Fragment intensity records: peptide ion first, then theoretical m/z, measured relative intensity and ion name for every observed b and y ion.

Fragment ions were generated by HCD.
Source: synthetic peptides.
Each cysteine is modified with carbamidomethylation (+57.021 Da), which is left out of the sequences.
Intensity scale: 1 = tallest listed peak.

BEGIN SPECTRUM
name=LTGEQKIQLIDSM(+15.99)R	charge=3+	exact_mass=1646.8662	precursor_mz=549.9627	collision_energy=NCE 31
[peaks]
175.119 : 0.030 y(1)
215.139 : 0.330 b(2)
319.152 : 0.030 y(5)++
322.154 : 0.020 y(2)
401.203 : 0.020 b(4)
409.186 : 0.210 y(3)
449.753 : 0.040 b(8)++
506.295 : 0.030 b(9)++
524.213 : 0.360 y(4)
560.313 : 0.060 y(9)++
624.342 : 0.120 y(10)++
637.297 : 0.280 y(5)
657.357 : 0.080 b(6)
688.864 : 0.040 y(11)++
717.375 : 1.000 y(12)++
750.381 : 0.230 y(6)
767.898 : 0.700 y(13)++
878.440 : 0.200 y(7)
898.499 : 0.070 b(8)
991.524 : 0.160 y(8)
1011.583 : 0.050 b(9)
1119.619 : 0.030 y(9)
END SPECTRUM

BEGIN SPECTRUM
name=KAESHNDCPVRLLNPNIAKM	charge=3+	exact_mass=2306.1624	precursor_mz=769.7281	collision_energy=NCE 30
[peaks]
150.058 : 0.125 y(1)
200.139 : 0.354 b(2)
278.153 : 0.459 y(2)
329.182 : 0.062 b(3)
349.190 : 0.188 y(3)
416.214 : 0.062 b(4)
507.294 : 0.042 y(9)++
553.273 : 0.062 b(5)
647.802 : 0.062 b(11)++
667.316 : 0.042 b(6)
673.370 : 0.104 y(6)
704.344 : 0.104 b(12)++
760.886 : 0.292 b(13)++
763.421 : 0.125 y(13)++
782.343 : 0.146 b(7)
817.907 : 0.896 b(14)++
923.455 : 1.000 b(16)++
979.997 : 0.438 b(17)++
990.001 : 0.083 y(17)++
1015.515 : 0.542 b(18)++
1090.041 : 0.062 y(19)++
END SPECTRUM

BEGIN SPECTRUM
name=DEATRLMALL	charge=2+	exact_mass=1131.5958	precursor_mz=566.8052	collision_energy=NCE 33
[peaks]
132.102 : 0.410 y(1)
245.077 : 0.220 b(2)
245.186 : 0.270 y(2)
287.135 : 0.010 b(5)++
316.114 : 0.040 b(3)
316.223 : 0.010 y(3)
343.677 : 0.040 b(6)++
409.197 : 0.040 b(7)++
444.716 : 0.080 b(8)++
501.258 : 0.010 b(9)++
573.263 : 0.060 b(5)
686.347 : 0.130 b(6)
716.449 : 0.040 y(6)
888.424 : 1.000 b(8)
1001.508 : 0.390 b(9)
END SPECTRUM

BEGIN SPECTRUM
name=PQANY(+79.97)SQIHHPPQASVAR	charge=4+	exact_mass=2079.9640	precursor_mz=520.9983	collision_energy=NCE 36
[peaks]
175.119 : 0.220 y(1)
226.119 : 0.280 b(2)
246.156 : 0.110 y(2)
297.156 : 0.140 b(3)
345.224 : 0.110 y(3)
364.706 : 0.200 y(7)++
411.199 : 0.180 b(4)
413.233 : 0.660 y(8)++
432.257 : 0.340 y(4)
481.762 : 0.160 y(9)++
503.294 : 0.520 y(5)
526.900 : 0.020 b(13)+++
550.291 : 0.040 y(10)++
560.235 : 0.030 b(9)++
628.764 : 0.230 b(10)++
631.352 : 0.190 y(6)
654.228 : 0.170 b(5)
677.290 : 0.110 b(11)++
714.379 : 0.080 y(13)++
728.405 : 0.350 y(7)
741.260 : 0.040 b(6)
825.458 : 1.000 y(8)
835.894 : 0.060 y(14)++
869.319 : 0.090 b(7)
962.517 : 0.150 y(9)
982.403 : 0.090 b(8)
1119.462 : 0.130 b(9)
END SPECTRUM

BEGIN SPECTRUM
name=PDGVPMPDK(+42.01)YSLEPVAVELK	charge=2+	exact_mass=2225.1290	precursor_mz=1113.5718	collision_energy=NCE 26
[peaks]
213.087 : 0.030 b(2)
260.197 : 0.040 y(2)
270.108 : 0.100 b(3)
369.177 : 0.250 b(4)
389.239 : 0.050 y(3)
466.230 : 0.030 b(5)
488.308 : 0.040 y(4)
559.345 : 0.040 y(5)
597.270 : 0.140 b(6)
755.466 : 0.170 y(7)
809.350 : 0.030 b(8)
815.440 : 0.360 y(14)++
880.961 : 0.020 y(15)++
884.509 : 0.050 y(8)
929.487 : 1.000 y(16)++
979.021 : 0.030 y(17)++
979.455 : 0.030 b(9)
997.593 : 0.030 y(9)
1007.532 : 0.030 y(18)++
1084.625 : 0.120 y(10)
1142.519 : 0.040 b(10)
1247.688 : 0.080 y(11)
1417.794 : 0.060 y(12)
1471.677 : 0.080 b(13)
1629.873 : 0.240 y(14)
1667.799 : 0.010 b(15)
1760.914 : 0.010 y(15)
1857.967 : 0.150 y(16)
END SPECTRUM

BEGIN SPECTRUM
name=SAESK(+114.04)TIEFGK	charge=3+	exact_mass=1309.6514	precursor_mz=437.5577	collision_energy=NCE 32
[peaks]
147.113 : 0.280 y(1)
159.076 : 0.700 b(2)
204.134 : 0.930 y(2)
288.119 : 0.130 b(3)
297.168 : 0.010 y(5)++
351.203 : 1.000 y(3)
375.151 : 0.030 b(4)
468.761 : 0.050 y(7)++
480.245 : 0.800 y(4)
512.277 : 0.070 y(8)++
593.329 : 0.430 y(5)
617.289 : 0.020 b(5)
694.377 : 0.690 y(6)
718.337 : 0.060 b(6)
936.515 : 0.040 y(7)
1023.547 : 0.030 y(8)
END SPECTRUM

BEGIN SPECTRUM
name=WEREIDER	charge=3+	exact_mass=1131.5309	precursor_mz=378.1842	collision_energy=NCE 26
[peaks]
175.119 : 0.130 y(1)
304.162 : 0.870 y(2)
409.212 : 0.160 y(6)++
415.196 : 0.020 b(6)++
419.188 : 0.230 y(3)
473.733 : 1.000 y(7)++
532.273 : 0.030 y(4)
601.273 : 0.030 b(4)
661.315 : 0.050 y(5)
END SPECTRUM